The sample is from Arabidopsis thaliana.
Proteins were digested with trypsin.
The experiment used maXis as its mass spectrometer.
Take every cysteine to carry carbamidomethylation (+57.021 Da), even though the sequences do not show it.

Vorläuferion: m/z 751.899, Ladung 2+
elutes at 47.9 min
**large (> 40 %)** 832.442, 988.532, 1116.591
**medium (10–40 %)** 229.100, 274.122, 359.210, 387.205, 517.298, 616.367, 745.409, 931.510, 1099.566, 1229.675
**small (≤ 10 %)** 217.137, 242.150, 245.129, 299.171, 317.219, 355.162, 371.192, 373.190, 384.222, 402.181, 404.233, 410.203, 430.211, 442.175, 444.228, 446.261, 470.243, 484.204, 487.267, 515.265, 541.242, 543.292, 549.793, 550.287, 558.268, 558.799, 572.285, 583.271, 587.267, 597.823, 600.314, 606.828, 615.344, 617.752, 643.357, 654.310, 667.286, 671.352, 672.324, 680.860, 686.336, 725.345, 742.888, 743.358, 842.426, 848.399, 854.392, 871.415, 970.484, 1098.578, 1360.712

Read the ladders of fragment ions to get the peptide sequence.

The neutral mass calculated from the precursor m/z 751.899 and charge 2+ is 1501.783 Da.

y series (read from the C-terminus; start 19.018, water plus a proton):
y 317.219: +298.201 = an unread stretch
y 446.261: +129.042 = E
y 517.298: +71.037 = A
y 616.367: +99.069 = V
y 745.409: +129.042 = E
y 832.442: +87.033 = S
y 931.510: +99.068 = V
y 988.532: +57.022 = G
y 1116.591: +128.059 = Q
y 1229.675: +113.084 = L/I
y 1360.712: +131.037 = M
MH+ minus the last y ion: 142.08 = possibly A + A

For the b series, read from the N-terminus and start from a proton (1.007):
b 274.122: +273.115 = perhaps C(+57.02) + L/I, or S + W (order unknown)
b 387.205: +113.083 = L/I
b 515.265: +128.060 = Q
b 572.285: +57.020 = G
b 671.352: +99.067 = V

That gives (142.08 Da)MLQGVSEVAE(298.201 Da); these steps do not settle the rest. L is written for L/I.

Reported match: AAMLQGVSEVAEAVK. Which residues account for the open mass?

AA weighs 142.074, for the gap of 142.08.
AVK weighs 298.200, for the gap of 298.201.
The whole peptide comes to 1501.781 Da, against 1501.783 measured.

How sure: 0.99
What each peak is: 988.532: y10+ | 832.442: y8+ | 1116.591: y11+ | 274.122: b3+ | 1099.566: y11-NH3+ | 931.510: y9+ | 387.205: b4+ | 1229.675: y12+ | 517.298: y5+ | 359.210: a4+ | 616.367: y6+ | 745.409: y7+ | 515.265: b5+ | 446.261: y4+ | 558.799: y11++ | 671.352: b7+ | 317.219: y3+ | 572.285: b6+ | 373.190: internal MLQ | 444.228: internal AMLQ | 549.793: y11-H2O++ | 242.150: internal LQ | 217.137: internal ML-CO | 245.129: internal ML | 550.287: y11-NH3++ | 606.828: y12-NH3++ | 430.211: internal MLQG | 487.267: a5+ | 615.344: y12++ | 742.888: p-H2O++ | 643.357: a7+ | 1098.578: y11-H2O+ | 680.860: y13++ | 371.192: internal VAEA | 1360.712: y13+ | 299.171: internal LQG